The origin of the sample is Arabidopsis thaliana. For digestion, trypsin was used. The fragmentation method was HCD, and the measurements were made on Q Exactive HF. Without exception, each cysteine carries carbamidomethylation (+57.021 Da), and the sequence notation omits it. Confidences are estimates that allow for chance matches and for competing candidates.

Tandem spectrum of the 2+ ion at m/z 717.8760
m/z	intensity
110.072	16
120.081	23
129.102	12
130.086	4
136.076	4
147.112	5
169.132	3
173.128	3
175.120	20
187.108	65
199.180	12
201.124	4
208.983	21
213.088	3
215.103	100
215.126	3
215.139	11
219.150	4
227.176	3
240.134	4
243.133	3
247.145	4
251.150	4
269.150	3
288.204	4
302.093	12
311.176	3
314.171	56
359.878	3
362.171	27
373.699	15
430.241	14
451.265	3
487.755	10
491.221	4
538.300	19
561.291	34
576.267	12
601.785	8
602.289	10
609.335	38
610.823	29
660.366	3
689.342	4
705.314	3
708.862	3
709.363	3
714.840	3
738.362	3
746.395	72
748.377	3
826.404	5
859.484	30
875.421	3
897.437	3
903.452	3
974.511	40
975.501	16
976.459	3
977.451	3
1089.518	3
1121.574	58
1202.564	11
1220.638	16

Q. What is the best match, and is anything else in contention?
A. DVVFDIHASYLR
Certainty: 90%

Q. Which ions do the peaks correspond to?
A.
110.072,Imm-H
120.081,Imm-F
136.076,Imm-Y
175.120,y1
187.108,a2
215.103,b2
219.150,int(VF-CO)
247.145,int(VF)
251.150,int(IH)
288.204,y2
314.171,b3
362.171,int(VFD)
373.699,y6^2
430.241,y7^2
451.265,y3
487.755,y8^2
538.300,y4
561.291,y9^2
576.267,b5
609.335,y5
610.823,y10^2
660.366,y11^2
689.342,b6
708.862,parent-H2O^2
709.363,parent-NH3^2
746.395,y6
826.404,b7
859.484,y7
897.437,b8
974.511,y8
1121.574,y9
1220.638,y10

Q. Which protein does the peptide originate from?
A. Uncharacterized protein (AXX17_At3g41190, A0A178VHX8), residues 425 to 436 (other genes whose proteins hold it: 1).

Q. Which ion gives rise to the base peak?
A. The annotation at m/z 215.103 is b2, which stands for the first 2 residues (DV), charge 1+.

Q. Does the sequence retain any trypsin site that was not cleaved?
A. None were missed.

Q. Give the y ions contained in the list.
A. y1, y2, y3, y4, y5, y6, y7, y8, y9, y10 and y11.